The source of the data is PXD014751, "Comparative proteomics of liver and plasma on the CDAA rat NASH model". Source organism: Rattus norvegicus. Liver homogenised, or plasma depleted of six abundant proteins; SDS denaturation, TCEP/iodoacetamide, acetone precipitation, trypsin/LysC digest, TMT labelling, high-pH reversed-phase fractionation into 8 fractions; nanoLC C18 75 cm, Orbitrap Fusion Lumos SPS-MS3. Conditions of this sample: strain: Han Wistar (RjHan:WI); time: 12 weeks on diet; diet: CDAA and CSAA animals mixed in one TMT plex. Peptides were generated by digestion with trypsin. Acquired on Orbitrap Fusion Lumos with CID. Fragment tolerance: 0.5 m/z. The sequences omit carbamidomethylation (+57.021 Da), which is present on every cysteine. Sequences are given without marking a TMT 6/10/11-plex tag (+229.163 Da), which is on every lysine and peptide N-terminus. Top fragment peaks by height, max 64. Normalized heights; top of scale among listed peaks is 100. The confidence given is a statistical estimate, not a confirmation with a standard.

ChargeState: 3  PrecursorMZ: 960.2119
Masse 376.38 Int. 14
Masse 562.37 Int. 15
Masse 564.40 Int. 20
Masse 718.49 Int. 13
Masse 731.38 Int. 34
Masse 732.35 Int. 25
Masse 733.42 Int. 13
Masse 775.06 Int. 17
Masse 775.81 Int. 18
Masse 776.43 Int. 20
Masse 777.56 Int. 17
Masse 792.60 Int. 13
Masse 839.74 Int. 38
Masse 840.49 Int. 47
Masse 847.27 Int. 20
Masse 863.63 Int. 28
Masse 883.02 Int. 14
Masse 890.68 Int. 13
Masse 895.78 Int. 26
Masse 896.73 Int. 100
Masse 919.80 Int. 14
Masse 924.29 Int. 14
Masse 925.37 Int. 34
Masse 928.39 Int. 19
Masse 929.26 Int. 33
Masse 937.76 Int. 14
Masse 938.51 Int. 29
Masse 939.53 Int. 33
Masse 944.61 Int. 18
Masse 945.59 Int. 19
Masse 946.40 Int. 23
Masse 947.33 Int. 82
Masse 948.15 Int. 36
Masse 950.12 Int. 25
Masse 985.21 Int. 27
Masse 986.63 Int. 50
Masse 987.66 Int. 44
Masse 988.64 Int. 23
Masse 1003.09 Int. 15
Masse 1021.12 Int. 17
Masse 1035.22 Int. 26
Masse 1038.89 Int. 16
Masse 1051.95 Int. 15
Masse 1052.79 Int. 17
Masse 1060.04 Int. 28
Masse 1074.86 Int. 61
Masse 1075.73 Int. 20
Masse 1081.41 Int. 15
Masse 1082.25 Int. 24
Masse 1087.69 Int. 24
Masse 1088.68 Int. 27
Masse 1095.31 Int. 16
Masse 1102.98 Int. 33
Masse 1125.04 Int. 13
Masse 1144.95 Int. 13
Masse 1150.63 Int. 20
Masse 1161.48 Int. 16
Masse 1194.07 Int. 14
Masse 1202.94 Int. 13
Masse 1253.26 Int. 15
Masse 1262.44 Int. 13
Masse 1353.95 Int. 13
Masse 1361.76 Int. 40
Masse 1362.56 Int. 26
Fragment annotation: [(376.38, "y1 +K"), (562.37, "y3 +SV"), (776.43, "y5 +TI"), (986.63, "y7 +PI"), (1087.69, "y8 +T"), (1074.86, "y16++"), (731.38, "b4"), (775.81, "b10++"), (839.74, "b11++ +E"), (896.73, "b12++ +I"), (947.33, "b13++ +T"), (1051.95, "b15++ +PI"), (1102.98, "b16++ +T"), (1202.94, "b18++ +IS")]
Rank 1: EAWDAGKFAN(deam)EITPITISVK (toss-up); else EAWDAGKFANEITPITISVK at M+1 (long shot)